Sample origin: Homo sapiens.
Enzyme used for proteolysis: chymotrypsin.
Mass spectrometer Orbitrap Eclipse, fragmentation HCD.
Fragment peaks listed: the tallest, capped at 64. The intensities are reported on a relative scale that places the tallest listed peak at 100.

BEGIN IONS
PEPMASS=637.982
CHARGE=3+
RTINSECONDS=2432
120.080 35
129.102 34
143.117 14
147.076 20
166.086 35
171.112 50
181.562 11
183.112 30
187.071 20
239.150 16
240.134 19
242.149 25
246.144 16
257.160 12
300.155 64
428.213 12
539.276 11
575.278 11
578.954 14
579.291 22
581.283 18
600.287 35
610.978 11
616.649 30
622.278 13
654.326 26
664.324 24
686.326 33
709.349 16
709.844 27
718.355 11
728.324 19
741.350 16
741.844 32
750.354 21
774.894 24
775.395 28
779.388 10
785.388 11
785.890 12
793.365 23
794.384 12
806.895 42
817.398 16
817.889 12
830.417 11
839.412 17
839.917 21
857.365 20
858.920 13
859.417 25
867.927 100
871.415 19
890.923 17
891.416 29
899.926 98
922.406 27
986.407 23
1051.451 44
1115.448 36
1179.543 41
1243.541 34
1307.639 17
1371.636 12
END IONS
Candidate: LGELQKKEEEM[Oxidation]RQMF [high, 90%] or LGELQKKEEEMRQM[Oxidation]F [very low, 10%]
Modified residues: oxidation on M11; Calculated monoisotopic mass: 1910.9230 Da; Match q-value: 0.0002; Observed mass: 1910.924 Da
Fragment matches (first sequence): 166.086: y(1), 581.283: y(4), 728.324: y(5), 857.365: y(6), 986.407: y(7), 1115.448: y(8), 1243.541: y(9), 622.278: y(9)^2, 1371.636: y(10), 686.326: y(10)^2, 750.354: y(11)^2, 806.895: y(12)^2, 871.415: y(13)^2, 899.926: y(14)^2, 600.287: y(14)^3, 171.112: b(2), 300.155: b(3), 664.324: y(5)-64, 793.365: y(6)-64, 922.406: y(7)-64, 1051.451: y(8)-64, 1179.543: y(9)-64, 1307.639: y(10)-64, 654.326: y(10)-64^2, 718.355: y(11)-64^2, 741.350: y(11)-18^2, 741.844: y(11)-17^2, 774.894: y(12)-64^2, 839.412: y(13)-64^2, 867.927: y(14)-64^2, 890.923: y(14)-18^2, 891.416: y(14)-17^2, 143.117: a(2), 616.649: precursor-64^3, 187.071: internal-GE, 242.149: internal-LQ, 257.160: internal-QK, 428.213: internal-GELQ, 120.080: immonium F, 775.395: y(12)-64^2 iso1, 839.917: y(13)-64^2 iso1